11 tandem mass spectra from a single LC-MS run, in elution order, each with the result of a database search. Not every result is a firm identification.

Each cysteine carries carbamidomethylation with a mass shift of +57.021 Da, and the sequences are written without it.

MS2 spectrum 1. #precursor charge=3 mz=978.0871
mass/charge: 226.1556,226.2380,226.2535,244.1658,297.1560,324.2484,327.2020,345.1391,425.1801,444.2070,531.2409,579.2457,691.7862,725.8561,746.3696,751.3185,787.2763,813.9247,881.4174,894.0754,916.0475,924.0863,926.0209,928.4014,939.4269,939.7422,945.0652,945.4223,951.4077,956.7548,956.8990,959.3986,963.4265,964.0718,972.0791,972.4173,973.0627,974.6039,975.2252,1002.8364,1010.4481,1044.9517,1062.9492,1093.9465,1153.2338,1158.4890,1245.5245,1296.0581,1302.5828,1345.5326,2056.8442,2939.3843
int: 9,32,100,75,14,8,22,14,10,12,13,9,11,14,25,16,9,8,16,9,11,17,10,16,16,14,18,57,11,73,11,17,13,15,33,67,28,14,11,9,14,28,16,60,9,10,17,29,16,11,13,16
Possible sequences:
- VSQESSKPGDASEETNEM(+15.99)EAEQKT(+79.97)PK | 90%
Backbone bonds with an ion: 13 of 25
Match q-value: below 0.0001
Peak assignments:
244.1658,y2
425.1801,y3
881.4174,y7
1010.4481,y8
579.2457,y9^2
751.3185,y12^2
959.3986,y16^2
1093.9465,y19^2
916.0475,y24^3
945.0652,y25^3
444.2070,b4
531.2409,b5
746.3696,b7
1302.5828,b13
226.1556,y2-18
327.2020,y3-98
691.7862,y11-18^2
1044.9517,y19-98^2
297.1560,b3-18
1245.5245,b23-18^2
1296.0581,b24-98^2
945.4223,parent-98^3
956.7548,parent-64^3
972.0791,parent-18^3
972.4173,parent-17^3
345.1391,SQE internal

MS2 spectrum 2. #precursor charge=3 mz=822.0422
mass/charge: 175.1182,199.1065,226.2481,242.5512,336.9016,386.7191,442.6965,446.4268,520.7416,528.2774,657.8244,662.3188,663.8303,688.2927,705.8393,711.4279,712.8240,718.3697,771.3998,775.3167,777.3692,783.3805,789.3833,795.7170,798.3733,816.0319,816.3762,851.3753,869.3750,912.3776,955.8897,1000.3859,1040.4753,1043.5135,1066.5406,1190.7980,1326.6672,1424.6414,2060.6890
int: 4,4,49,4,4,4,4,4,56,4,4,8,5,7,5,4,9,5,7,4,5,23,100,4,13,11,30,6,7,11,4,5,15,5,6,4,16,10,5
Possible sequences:
- ERGESESHKPSVSGQPLS(+79.97)STER | 40%
- ERGESESHKPSVSGQPLSS(+79.97)TER | 35%
- ERGESESHKPSVSGQPLSST(+79.97)ER | 15%
Peak assignments under the best match:
175.1182,y1
869.3750,y7
1424.6414,y13
712.8240,y13^2
688.2927,b6
775.3167,b7
912.3776,b8
1040.4753,b9
520.7416,b9^2
662.3188,b12^2
705.8393,b13^2
798.3733,b15^2
771.3998,y7-98
1043.5135,y10-98
1326.6672,y13-98
663.8303,y13-98^2
789.3833,parent-98^3
816.0319,parent-18^3

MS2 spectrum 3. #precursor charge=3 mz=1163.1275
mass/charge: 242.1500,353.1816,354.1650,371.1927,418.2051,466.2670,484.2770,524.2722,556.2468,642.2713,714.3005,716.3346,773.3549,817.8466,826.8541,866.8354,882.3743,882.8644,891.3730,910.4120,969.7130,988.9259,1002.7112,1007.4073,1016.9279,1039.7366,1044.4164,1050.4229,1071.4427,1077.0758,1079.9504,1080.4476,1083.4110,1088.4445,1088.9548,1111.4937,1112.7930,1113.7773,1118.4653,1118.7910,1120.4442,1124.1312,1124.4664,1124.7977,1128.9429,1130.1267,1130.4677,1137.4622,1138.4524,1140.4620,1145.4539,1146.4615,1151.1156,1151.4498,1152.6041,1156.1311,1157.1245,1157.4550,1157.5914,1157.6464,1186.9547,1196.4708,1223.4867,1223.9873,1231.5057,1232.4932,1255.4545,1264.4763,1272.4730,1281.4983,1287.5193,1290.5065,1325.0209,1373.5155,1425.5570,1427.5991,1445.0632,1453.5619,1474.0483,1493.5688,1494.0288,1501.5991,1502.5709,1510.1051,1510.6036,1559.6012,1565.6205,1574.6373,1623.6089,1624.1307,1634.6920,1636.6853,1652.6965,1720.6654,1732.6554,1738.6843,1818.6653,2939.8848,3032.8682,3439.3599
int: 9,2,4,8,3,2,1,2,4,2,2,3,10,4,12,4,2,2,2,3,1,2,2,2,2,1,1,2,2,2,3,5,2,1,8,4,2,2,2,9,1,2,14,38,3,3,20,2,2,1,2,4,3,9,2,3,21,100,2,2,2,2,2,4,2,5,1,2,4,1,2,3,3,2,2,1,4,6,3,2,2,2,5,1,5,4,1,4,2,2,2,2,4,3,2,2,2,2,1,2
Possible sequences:
- QLELGSNSDGDDGS(+79.97)GGHEPQGSGDSNHGPNSGGER | 95%
Backbone bonds with an ion: 18 of 34
Peak assignments:
418.2051,y4
716.3346,y7
773.3549,y8
910.4120,y9
1111.4937,y11
556.2468,y11^2
642.2713,y13^2
1427.5991,y15
714.3005,y15^2
1652.6965,y17
826.8541,y17^2
891.3730,y18^2
1016.9279,y21^2
1128.9429,y23^2
1272.4730,y26^2
1373.5155,y28^2
1474.0483,y30^2
1502.5709,y31^2
1039.7366,y32^3
1623.6089,y33^2
1120.4442,y34^3
242.1500,b2
371.1927,b3
484.2770,b4
1231.5057,b12
1634.6920,y17-18
817.8466,y17-18^2
882.3743,y18-18^2
882.8644,y18-17^2
1079.9504,y23-98^2
1137.4622,y24-98^2
1223.4867,y26-98^2
1453.5619,y31-98^2
1494.0288,y31-17^2
1510.1051,y32-98^2
1574.6373,y33-98^2
353.1816,b3-18
354.1650,b3-17
466.2670,b4-18
524.2722,b5-17
1818.6653,b18-17
1130.4677,parent-98^3
1157.1245,parent-18^3
1157.4550,parent-17^3
1080.4476,y23-98^2 M+1
1223.9873,y26-98^2 M+1

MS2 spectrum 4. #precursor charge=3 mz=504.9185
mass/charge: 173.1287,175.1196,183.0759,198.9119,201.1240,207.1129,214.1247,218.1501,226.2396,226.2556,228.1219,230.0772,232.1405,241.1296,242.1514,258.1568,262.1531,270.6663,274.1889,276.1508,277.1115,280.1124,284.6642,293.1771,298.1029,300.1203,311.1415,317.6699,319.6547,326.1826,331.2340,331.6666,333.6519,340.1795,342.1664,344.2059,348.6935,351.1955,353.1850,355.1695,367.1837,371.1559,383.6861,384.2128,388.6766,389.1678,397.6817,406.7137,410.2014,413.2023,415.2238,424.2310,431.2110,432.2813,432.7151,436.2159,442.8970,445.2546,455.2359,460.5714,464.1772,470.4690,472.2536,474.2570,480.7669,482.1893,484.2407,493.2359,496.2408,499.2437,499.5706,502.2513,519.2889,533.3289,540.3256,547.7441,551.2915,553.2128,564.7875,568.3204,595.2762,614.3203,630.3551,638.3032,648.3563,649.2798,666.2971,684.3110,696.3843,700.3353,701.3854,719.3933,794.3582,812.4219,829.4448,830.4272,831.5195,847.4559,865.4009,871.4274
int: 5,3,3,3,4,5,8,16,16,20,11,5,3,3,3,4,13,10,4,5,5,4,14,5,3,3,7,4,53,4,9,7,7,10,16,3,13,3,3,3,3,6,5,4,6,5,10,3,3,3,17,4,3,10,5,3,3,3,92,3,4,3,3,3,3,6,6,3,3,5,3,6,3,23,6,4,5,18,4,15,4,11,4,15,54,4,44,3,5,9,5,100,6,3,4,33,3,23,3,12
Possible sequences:
- TRS(+79.97)QLQADTTLAK | 98%
Backbone bonds with an ion: 9 of 12
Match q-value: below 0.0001
Peak assignments:
218.1501,y2
331.2340,y3
432.2813,y4
533.3289,y5
648.3563,y6
719.3933,y7
847.4559,y8
424.2310,y8^2
480.7669,y9^2
258.1568,b2
553.2128,b4
277.1115,b4^2
666.2971,b5
333.6519,b5^2
794.3582,b6
397.6817,b6^2
865.4009,b7
201.1240,y2-17
701.3854,y7-18
351.1955,y7-18^2
829.4448,y8-18
830.4272,y8-17
415.2238,y8-18^2
241.1296,b2-17
455.2359,b4-98
228.1219,b4-98^2
568.3204,b5-98
284.6642,b5-98^2
696.3843,b6-98
348.6935,b6-98^2
388.6766,b6-18^2
389.1678,b6-17^2
384.2128,b7-98^2
638.3032,a5
499.2437,parent-17^3
242.1514,QL internal
431.2110,DTTL internal

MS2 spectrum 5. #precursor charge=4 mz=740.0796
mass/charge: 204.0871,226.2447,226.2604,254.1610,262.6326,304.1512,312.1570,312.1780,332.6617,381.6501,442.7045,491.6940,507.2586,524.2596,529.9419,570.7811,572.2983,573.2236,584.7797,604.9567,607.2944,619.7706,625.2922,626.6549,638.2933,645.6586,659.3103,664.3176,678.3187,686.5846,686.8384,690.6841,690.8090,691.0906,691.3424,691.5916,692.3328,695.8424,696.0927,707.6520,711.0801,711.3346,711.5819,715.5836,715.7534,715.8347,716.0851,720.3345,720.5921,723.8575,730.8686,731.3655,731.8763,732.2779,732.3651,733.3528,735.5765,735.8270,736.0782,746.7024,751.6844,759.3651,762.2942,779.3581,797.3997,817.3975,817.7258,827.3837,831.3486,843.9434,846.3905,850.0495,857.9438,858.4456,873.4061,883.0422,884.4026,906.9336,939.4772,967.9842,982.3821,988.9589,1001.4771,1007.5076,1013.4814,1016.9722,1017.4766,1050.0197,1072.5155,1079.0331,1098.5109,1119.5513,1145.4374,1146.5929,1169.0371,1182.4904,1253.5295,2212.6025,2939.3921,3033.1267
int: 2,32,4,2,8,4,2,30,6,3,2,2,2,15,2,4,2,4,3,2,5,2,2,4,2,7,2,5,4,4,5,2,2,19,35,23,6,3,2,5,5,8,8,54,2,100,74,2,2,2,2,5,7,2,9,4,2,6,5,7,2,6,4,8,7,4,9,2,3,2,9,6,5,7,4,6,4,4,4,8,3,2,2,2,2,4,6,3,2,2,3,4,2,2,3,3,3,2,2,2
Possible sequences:
- (-17.03)-QPAS(+79.97)ERVPNSHPRPPVYGYGT(+79.97)PDHR | 85%
Backbone bonds with an ion: 10 of 24
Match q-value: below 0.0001
Peak assignments:
312.1780,y2
524.2596,y4
262.6326,y4^2
762.2942,y6
381.6501,y6^2
982.3821,y8
491.6940,y8^2
1145.4374,y9
573.2236,y9^2
846.3905,y14^2
732.2779,b6
831.3486,b7
906.9336,b16^2
604.9567,b16^3
659.3103,b17^3
1016.9722,b18^2
678.3187,b18^3
1098.5109,b19^2
751.6844,b20^3
607.2944,y5-98
304.1512,y5-98^2
664.3176,y6-98
332.6617,y6-98^2
827.3837,y7-98
884.4026,y8-98
442.7045,y8-98^2
797.3997,y14-98^2
584.7797,b11-98^2
857.9438,b16-98^2
939.4772,b17-98^2
967.9842,b18-98^2
715.5836,parent-98^4
735.5765,parent-18^4
735.8270,parent-17^4
715.8347,parent-98^4 M+1
716.0851,parent-98^4 M+2
736.0782,parent-17^4 M+1
858.4456,b16-98^2 M+1
1017.4766,b18^2 M+1

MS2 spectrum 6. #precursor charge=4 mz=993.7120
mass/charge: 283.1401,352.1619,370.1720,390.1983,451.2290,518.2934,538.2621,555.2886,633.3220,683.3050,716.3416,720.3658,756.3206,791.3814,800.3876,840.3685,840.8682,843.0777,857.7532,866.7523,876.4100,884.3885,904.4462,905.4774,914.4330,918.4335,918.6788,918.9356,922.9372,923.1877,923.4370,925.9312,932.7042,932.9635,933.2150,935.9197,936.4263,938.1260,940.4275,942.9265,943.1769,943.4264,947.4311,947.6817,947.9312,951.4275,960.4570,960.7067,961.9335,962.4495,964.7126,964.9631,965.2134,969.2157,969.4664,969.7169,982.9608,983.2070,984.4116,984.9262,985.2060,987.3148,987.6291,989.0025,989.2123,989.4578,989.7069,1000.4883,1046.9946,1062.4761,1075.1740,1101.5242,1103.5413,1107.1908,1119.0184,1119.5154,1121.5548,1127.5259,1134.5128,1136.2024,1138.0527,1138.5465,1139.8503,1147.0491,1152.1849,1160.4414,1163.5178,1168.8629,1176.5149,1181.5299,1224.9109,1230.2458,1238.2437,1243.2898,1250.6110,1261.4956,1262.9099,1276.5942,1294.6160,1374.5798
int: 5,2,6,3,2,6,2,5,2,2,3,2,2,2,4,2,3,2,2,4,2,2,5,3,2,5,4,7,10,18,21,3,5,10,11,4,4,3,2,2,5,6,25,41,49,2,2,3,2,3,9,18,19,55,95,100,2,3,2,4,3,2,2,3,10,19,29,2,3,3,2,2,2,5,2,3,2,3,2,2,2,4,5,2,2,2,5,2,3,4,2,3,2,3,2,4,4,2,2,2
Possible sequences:
- GKPGQSPGPVSEENQKDDEILSPAHLTGES(+79.97)SSDKENK | 40%
- GKPGQSPGPVSEENQKDDEILSPAHLTGESS(+79.97)SDKENK | 40%
- GKPGQSPGPVSEENQKDDEILSPAHLTGESSS(+79.97)DKENK | 15%
Peak assignments under the best match:
390.1983,y3
518.2934,y4
633.3220,y5
1160.4414,y10
1261.4956,y11
1374.5798,y12
756.3206,y13^2
840.3685,y15^2
940.4275,y17^2
1176.5149,y21^2
1139.8503,y31^3
1168.8629,y32^3
1262.9099,y35^3
947.4311,y35^4
555.2886,b6
905.4774,b10
1121.5548,b12
1250.6110,b13
925.9312,b18^2
1046.9946,b20^2
1103.5413,b21^2
1147.0491,b22^2
866.7523,b25^3
904.4462,b26^3
938.1260,b27^3
1152.1849,b33^3
352.1619,y6-17^2
876.4100,y8-98
1062.4761,y10-98
1163.5178,y11-98
1276.5942,y12-98
791.3814,y15-98^2
1127.5259,y21-98^2
451.2290,b5-17
538.2621,b6-17
1138.0527,b22-18^2
1138.5465,b22-17^2
969.2157,parent-98^4
989.2123,parent-18^4
989.4578,parent-17^4
283.1401,PGQ internal
370.1720,PGQS internal
840.8682,y15^2 M+1
947.6817,y35^4 M+1
947.9312,y35^4 M+2
969.4664,parent-98^4 M+1
969.7169,parent-98^4 M+2
989.7069,parent-17^4 M+1

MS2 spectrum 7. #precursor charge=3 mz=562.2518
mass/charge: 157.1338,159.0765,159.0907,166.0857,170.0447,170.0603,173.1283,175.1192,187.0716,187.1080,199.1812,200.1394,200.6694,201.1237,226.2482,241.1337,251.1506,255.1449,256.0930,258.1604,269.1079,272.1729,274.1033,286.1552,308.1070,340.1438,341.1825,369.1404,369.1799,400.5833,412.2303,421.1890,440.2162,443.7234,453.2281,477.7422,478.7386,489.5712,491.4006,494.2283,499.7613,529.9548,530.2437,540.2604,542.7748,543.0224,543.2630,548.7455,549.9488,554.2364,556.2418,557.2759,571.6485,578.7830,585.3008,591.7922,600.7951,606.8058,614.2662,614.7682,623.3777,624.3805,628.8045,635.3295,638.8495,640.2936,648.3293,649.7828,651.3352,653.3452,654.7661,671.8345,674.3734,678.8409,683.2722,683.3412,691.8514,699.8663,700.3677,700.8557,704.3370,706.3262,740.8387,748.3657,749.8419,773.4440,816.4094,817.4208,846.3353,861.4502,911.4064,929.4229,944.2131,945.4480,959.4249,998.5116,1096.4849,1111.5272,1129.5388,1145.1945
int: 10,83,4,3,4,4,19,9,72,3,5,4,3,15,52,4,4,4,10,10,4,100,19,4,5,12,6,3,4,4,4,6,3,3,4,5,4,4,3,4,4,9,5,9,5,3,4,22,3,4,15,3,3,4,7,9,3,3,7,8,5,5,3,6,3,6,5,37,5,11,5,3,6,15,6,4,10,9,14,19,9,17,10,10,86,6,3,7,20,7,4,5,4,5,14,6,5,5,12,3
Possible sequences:
- GESLAMHLYETT(+79.97)PR | 50%
- GESLAMHLYET(+79.97)TPR | 45%
Peak assignments under the best match:
175.1192,y1
272.1729,y2
554.2364,y4
683.2722,y5
846.3353,y6
959.4249,y7
1096.4849,y8
548.7455,y8^2
614.2662,y9^2
649.7828,y10^2
706.3262,y11^2
749.8419,y12^2
187.0716,b2
274.1033,b3
255.1449,y2-17
269.1079,y4-17^2
585.3008,y5-98
748.3657,y6-98
861.4502,y7-98
998.5116,y8-98
499.7613,y8-98^2
1129.5388,y9-98
600.7951,y10-98^2
700.8557,y12-98^2
740.8387,y12-18^2
256.0930,b3-18
369.1799,b4-18
440.2162,b5-18
159.0765,a2
173.1283,SL-28 internal
201.1237,SL internal
251.1506,HL internal
340.1438,AMH internal
453.2281,LAMH internal
614.7682,y9^2 M+1

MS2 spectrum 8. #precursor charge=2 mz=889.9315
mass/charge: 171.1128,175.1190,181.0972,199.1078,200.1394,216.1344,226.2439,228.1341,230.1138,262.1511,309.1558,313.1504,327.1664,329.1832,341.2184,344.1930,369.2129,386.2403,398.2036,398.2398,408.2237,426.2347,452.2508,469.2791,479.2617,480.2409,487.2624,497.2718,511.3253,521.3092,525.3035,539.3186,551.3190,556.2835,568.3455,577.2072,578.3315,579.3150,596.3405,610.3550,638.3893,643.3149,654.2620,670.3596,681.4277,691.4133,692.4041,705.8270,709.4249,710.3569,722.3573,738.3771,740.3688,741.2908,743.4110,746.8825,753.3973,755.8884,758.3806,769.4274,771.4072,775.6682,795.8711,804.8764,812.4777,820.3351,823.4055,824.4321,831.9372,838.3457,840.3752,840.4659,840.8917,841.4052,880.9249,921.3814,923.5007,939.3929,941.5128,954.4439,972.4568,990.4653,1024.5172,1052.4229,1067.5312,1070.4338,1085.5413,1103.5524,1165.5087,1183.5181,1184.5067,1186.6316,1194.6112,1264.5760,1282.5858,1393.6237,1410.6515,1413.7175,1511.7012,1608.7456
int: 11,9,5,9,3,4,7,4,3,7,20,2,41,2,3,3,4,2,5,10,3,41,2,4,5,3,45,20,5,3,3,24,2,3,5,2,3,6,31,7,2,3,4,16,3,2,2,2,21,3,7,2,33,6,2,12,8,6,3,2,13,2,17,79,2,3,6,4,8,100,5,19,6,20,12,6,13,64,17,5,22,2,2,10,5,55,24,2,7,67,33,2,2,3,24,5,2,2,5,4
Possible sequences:
- VAPTQVLMTPSS(+79.97)PQSR | 98%
Backbone bonds with an ion: 13 of 15
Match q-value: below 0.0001
Peak assignments:
175.1190,y1
262.1511,y2
487.2624,y4
654.2620,y5
741.2908,y6
838.3457,y7
939.3929,y8
1070.4338,y9
1183.5181,y10
1282.5858,y11
1410.6515,y12
705.8270,y12^2
1511.7012,y13
1608.7456,y14
804.8764,y14^2
171.1128,b2
369.2129,b4
497.2718,b5
596.3405,b6
709.4249,b7
840.4659,b8
941.5128,b9
556.2835,y5-98
643.3149,y6-98
740.3688,y7-98
820.3351,y7-18
921.3814,y8-18
972.4568,y9-98
1052.4229,y9-18
1085.5413,y10-98
1165.5087,y10-18
1264.5760,y11-18
1393.6237,y12-17
1413.7175,y13-98
755.8884,y14-98^2
795.8711,y14-18^2
479.2617,b5-18
480.2409,b5-17
578.3315,b6-18
579.3150,b6-17
691.4133,b7-18
692.4041,b7-17
923.5007,b9-18
1194.6112,b12-98
341.2184,a4
469.2791,a5
568.3455,a6
681.4277,a7
880.9249,parent-18^2
181.0972,PT-18 internal
199.1078,PT internal
200.1394,QV-28 internal
228.1341,QV internal
230.1138,TQ internal
309.1558,PTQ-18 internal
313.1504,PQS internal
327.1664,PTQ internal
329.1832,TQV internal
398.2036,APTQ internal
426.2347,PTQV internal
539.3186,PTQVL internal
670.3596,PTQVLM internal

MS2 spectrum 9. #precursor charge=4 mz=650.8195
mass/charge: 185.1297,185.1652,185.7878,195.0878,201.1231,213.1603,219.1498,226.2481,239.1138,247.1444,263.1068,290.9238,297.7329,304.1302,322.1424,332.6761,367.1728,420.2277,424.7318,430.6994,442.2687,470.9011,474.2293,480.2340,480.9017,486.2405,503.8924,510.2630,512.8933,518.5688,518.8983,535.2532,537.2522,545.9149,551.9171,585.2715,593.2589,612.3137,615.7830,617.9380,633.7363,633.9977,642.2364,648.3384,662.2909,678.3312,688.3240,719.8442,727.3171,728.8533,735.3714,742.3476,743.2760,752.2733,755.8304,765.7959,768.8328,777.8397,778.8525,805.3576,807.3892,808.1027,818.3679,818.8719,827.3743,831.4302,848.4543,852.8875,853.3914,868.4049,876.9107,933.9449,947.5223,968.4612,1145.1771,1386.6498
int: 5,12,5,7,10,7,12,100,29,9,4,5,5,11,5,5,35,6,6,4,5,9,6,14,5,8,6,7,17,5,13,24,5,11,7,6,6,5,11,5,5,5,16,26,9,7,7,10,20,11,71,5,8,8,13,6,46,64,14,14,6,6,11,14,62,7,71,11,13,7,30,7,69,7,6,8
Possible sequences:
- THQPES(+79.97)PTARPGNTVVLSIDCLK | 90%
- THQPESPT(+79.97)ARPGNTVVLSIDCLK | 5%
Backbone bonds with an ion: 10 of 22
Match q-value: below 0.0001
Peak assignments under the best match:
420.2277,y3
535.2532,y4
648.3384,y5
735.3714,y6
848.4543,y7
424.7318,y7^2
947.5223,y8
239.1138,b2
367.1728,b3
727.3171,b13^2
777.8397,b14^2
518.8983,b14^3
827.3743,b15^2
551.9171,b15^3
876.9107,b16^2
831.4302,y7-17
662.2909,b6-98
430.6994,b8-98^2
678.3312,b13-98^2
728.8533,b14-98^2
768.8328,b14-18^2
818.3679,b15-18^2
968.4612,b18-17^2
185.1652,VL-28 internal
201.1231,TV internal
213.1603,VL internal
818.8719,b15-18^2 M+1

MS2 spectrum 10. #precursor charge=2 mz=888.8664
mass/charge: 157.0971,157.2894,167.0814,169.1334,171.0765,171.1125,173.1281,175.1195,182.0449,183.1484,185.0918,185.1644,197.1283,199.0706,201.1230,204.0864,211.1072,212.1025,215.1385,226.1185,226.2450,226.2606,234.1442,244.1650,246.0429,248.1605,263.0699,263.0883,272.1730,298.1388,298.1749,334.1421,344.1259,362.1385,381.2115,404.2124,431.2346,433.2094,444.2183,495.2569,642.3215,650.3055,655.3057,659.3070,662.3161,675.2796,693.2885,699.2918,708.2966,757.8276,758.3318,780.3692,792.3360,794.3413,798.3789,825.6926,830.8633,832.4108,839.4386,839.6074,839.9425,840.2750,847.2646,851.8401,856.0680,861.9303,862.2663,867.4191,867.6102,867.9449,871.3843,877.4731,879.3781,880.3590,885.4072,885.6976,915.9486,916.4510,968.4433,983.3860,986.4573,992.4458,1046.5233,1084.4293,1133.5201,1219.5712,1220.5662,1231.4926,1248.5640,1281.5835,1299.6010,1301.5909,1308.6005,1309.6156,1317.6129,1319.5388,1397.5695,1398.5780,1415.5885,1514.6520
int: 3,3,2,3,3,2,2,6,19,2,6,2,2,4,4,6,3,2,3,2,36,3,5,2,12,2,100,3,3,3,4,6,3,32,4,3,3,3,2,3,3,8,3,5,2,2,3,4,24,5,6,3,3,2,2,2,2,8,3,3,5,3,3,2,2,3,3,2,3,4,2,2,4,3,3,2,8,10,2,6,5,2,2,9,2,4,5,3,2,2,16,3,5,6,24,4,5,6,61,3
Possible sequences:
- DM(+15.99)VPSFTSSS(+79.97)FNFSK | 40%
- DM(+15.99)VPSFTSS(+79.97)SFNFSK | 35%
- DM(+15.99)VPSFTS(+79.97)SSFNFSK | 25%
Protein's organism: Arabidopsis thaliana
Peak assignments under the best match:
234.1442,y2
381.2115,y3
495.2569,y4
642.3215,y5
983.3860,y8
1084.4293,y9
1231.4926,y10
1415.5885,y12
708.2966,y12^2
1514.6520,y13
757.8276,y13^2
263.0699,b2
362.1385,b3
693.2885,b6
794.3413,b7
798.3789,y7-98
885.4072,y8-98
986.4573,y9-98
1133.5201,y10-98
1220.5662,y11-98
1317.6129,y12-98
1397.5695,y12-18
659.3070,y12-98^2
699.2918,y12-18^2
199.0706,b2-64
298.1388,b3-64
344.1259,b3-18
675.2796,b6-18
334.1421,a3
880.3590,parent-17^2
157.0971,PS-28 internal
167.0814,PS-18 internal
169.1334,VP-28 internal
185.0918,PS internal
197.1283,VP internal
433.2094,PSFT internal
758.3318,y13^2 M+1
1398.5780,y12-18 M+1

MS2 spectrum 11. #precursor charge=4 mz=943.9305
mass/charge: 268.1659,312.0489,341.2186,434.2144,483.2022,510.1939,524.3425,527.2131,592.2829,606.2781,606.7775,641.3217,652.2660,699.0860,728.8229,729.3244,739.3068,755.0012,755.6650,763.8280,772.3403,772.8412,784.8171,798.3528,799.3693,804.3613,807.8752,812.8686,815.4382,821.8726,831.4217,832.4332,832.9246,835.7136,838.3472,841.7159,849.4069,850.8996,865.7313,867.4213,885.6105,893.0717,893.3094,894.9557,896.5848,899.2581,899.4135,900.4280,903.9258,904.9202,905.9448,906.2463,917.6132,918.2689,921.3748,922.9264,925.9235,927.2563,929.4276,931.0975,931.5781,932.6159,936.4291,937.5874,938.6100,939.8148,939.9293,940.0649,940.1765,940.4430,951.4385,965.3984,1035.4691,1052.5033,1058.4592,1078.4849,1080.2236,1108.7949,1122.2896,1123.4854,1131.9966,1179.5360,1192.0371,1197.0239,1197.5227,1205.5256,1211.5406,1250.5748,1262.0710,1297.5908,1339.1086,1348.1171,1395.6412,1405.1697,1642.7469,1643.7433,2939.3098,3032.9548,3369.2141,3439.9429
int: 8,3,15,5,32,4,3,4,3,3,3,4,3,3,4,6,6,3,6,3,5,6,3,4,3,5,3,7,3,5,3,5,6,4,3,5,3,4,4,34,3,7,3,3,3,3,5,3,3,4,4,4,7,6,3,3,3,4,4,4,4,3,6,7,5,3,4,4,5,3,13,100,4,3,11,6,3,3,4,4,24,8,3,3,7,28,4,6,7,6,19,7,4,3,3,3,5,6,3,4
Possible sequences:
- DYHDHIGLPYMNSVGTADEFFLATIPESSGS(+79.97)PPK | 80%
- DYHDHIGLPYMNSVGTADEFFLATIPESS(+79.97)GSPPK | 15%
Peak assignments under the best match:
341.2186,y3
652.2660,y6
739.3068,y7
965.3984,y9
483.2022,y9^2
1078.4849,y10
1179.5360,y11
1250.5748,y12
838.3472,b7
951.4385,b8
1211.5406,b10
606.2781,b10^2
728.8229,b12^2
772.3403,b13^2
1642.7469,b14
821.8726,b14^2
936.4291,b17^2
1058.4592,b19^2
1131.9966,b20^2
755.0012,b20^3
1205.5256,b21^2
1262.0710,b22^2
841.7159,b22^3
1297.5908,b23^2
1348.1171,b24^2
641.3217,y7-98
867.4213,y9-98
434.2144,y9-98^2
763.8280,b13-17^2
812.8686,b14-18^2
1123.4854,b20-17^2
1197.0239,b21-17^2
1339.1086,b24-18^2
1395.6412,b25-18^2
268.1659,GLP internal
606.7775,b10^2 M+1
729.3244,b12^2 M+1
772.8412,b13^2 M+1
1197.5227,b21-17^2 M+1
1643.7433,b14 M+1

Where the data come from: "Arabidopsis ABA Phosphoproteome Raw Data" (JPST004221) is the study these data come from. organism=Arabidopsis thaliana. The sample: strain: Col-0; genotype: wild type; material: shoot; treatment: abscisic acid (ABA); dose: 50 µM; time: 90 min; extract: phosphopeptide enrichment (HAMMOC). The proteins underwent trypsin digestion. Instrument: Q Exactive (fragmentation by HCD).